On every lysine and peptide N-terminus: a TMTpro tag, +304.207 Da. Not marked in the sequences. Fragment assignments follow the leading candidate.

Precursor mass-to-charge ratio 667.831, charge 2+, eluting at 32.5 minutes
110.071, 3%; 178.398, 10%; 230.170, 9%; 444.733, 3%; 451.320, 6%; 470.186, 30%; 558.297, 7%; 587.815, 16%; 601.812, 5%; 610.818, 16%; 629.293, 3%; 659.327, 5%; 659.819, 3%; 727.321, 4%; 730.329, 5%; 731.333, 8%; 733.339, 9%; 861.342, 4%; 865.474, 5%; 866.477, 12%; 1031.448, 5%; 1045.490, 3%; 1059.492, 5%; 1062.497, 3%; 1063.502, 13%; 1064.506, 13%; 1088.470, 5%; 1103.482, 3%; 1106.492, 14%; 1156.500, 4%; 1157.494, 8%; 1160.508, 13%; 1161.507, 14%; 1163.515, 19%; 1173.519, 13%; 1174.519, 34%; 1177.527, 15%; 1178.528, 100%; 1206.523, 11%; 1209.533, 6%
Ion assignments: no ion series assigned
Potential peptides: not identified
Neutral mass: 1333.647 Da

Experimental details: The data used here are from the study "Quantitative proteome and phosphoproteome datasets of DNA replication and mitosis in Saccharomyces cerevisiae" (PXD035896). Origin (species): Saccharomyces cerevisiae. The sample: strain: W303; material: cells; genotype: wild type; medium: YEPD (yeast extract, peptone, glucose); method: TMT isobaric labelling. Peptides were generated by digestion with trypsin. Fragmented by HCD.